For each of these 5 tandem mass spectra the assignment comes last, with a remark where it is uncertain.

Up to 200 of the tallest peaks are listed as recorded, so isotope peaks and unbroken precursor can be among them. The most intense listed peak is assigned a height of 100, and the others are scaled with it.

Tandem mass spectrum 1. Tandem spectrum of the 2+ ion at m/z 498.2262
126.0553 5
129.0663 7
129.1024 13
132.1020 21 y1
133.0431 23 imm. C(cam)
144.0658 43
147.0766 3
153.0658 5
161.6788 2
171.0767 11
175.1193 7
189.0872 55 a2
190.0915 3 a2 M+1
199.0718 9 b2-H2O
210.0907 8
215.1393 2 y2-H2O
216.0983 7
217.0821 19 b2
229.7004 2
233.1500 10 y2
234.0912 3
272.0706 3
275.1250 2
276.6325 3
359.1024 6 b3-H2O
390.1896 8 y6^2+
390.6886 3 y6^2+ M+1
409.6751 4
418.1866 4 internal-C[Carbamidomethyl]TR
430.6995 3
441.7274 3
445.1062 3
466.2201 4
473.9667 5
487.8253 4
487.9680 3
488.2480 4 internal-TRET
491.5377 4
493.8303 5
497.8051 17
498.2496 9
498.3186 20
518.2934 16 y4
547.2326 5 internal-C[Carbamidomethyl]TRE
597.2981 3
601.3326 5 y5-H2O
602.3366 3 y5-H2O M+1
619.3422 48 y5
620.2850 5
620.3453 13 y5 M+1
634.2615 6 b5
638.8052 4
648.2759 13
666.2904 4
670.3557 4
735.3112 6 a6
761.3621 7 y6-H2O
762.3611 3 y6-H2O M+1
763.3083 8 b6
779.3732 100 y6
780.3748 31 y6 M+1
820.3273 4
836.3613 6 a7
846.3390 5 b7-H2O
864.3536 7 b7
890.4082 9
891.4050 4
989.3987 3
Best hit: DTC[Carbamidomethyl]TRETL
Posterior probability: 99%
Modifications: carbamidomethylation on C3
Calculated mass: 994.4390 Da
Error: -1.1 ppm
Precursor neutral mass: 994.438 Da
Order not fixed by the main ion series: D1-T2

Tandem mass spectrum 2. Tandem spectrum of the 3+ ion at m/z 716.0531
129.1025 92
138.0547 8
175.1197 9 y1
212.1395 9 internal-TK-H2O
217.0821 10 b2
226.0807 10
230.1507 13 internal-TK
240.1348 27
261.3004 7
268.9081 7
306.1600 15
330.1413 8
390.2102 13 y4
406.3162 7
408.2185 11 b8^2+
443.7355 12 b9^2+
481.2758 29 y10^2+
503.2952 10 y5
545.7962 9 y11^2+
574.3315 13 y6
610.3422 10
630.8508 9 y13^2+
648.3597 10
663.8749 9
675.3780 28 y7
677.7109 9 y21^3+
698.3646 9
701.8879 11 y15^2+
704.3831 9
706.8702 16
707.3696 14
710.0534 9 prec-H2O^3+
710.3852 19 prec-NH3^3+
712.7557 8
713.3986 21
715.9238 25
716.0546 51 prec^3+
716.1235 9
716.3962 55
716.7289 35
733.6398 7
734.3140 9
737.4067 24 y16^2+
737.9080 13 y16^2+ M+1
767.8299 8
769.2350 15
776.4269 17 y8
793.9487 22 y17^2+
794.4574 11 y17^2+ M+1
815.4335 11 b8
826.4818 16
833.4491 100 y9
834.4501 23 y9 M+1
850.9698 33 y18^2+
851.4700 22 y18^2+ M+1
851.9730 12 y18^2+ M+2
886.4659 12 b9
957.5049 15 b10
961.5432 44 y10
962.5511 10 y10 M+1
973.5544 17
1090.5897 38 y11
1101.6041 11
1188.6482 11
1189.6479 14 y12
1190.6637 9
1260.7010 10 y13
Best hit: DTTKNIAAAAVEKGTTAIGSAR
Posterior probability: 99%
Modifications: none
Calculated mass: 2145.1390 Da
Error: -0.7 ppm
Precursor neutral mass: 2145.137 Da
Order not fixed by the main ion series: T3-K4, G19-A21

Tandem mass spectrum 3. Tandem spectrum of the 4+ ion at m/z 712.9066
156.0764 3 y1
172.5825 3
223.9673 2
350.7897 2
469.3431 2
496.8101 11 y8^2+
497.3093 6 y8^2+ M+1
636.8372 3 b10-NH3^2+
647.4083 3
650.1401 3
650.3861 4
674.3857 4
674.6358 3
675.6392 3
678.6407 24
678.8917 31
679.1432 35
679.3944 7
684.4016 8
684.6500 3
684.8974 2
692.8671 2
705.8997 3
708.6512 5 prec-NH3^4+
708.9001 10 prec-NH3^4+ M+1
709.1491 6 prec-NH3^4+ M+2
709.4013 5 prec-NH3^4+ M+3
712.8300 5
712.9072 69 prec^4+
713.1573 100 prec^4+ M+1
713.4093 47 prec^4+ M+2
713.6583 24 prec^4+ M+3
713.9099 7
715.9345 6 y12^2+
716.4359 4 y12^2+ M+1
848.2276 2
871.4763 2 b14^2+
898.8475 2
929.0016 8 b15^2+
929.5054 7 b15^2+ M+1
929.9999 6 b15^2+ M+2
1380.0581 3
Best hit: DQLLIRQERHEPLLDLSVKRPRH
Posterior probability: 60%
Precursor neutral mass: 2847.597 Da

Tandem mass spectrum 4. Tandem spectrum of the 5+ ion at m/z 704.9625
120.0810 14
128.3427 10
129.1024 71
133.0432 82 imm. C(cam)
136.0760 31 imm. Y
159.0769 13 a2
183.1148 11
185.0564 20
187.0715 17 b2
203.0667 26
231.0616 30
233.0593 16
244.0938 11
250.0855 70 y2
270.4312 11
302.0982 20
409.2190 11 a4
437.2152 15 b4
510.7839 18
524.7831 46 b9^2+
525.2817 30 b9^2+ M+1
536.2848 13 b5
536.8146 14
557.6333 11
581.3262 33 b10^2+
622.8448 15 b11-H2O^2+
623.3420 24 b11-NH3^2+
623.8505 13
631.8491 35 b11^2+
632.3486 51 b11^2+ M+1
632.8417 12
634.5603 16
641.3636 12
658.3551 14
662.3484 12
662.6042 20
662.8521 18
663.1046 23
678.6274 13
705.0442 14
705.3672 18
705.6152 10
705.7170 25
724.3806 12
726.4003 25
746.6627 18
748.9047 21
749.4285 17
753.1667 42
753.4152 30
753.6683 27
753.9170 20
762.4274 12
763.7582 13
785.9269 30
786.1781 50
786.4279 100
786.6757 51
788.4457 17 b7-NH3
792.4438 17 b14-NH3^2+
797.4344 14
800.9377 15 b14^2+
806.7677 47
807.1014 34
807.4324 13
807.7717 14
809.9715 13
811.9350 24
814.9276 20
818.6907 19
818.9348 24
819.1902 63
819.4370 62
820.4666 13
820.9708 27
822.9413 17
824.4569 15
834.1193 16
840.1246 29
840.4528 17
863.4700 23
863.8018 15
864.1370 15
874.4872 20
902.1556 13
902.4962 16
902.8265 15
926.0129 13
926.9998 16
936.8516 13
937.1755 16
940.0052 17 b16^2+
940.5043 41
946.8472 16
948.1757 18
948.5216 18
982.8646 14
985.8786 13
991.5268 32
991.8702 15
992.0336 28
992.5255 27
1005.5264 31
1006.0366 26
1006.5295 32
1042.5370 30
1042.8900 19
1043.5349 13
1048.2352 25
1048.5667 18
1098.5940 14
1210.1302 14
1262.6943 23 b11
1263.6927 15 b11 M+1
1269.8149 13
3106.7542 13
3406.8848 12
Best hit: DALHVLRNELTPLQYDTPRVHRLSALMMC[Carbamidomethyl]A
Posterior probability: 90%
Modifications: carbamidomethylation on C29
Calculated mass: 3519.7901 Da
Error: -4.0 ppm
Precursor neutral mass: 3519.776 Da
Order not fixed by the main ion series: D1-A2, L3-H4, L6-E9, P12-Q14, Y15-D16, T17-M28, C29-A30

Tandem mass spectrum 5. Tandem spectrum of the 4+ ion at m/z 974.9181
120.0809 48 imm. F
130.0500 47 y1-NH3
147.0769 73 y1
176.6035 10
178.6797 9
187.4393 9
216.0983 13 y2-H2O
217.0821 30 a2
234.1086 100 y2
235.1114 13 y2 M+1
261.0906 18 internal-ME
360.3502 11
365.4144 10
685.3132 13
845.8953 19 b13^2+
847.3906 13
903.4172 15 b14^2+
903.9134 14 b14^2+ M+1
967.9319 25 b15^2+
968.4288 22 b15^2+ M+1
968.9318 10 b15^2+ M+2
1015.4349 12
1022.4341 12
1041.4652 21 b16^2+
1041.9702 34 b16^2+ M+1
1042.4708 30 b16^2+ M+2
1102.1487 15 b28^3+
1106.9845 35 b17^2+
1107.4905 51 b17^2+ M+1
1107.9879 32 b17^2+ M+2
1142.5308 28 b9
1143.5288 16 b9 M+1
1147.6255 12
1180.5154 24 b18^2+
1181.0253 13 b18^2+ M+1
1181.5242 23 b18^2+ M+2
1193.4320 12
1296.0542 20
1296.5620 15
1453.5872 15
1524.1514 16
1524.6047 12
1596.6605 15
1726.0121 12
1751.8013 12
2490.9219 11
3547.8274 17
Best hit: DEHRSEQFLKEYQDEFMFNDGSGDASQLMEVSQ
Posterior probability: 90%
Modifications: none
Calculated mass: 3895.6578 Da
Error: -3.7 ppm
Precursor neutral mass: 3895.643 Da
Order not fixed by the main ion series: D1-L9, K10-Q13, N19-L28, M29-V31

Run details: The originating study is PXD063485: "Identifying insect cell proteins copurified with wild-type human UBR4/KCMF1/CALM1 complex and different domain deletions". Sample origin: Trichoplusia ni. Sample details: strain: High Five cells; material: purified recombinant human UBR4/KCMF1/CALM1 complex with copurified insect proteins; extract: HisTrap affinity and size-exclusion purification. Proteins were subjected to digestion with Asp-N. Instrument: Orbitrap Exploris 480, HCD.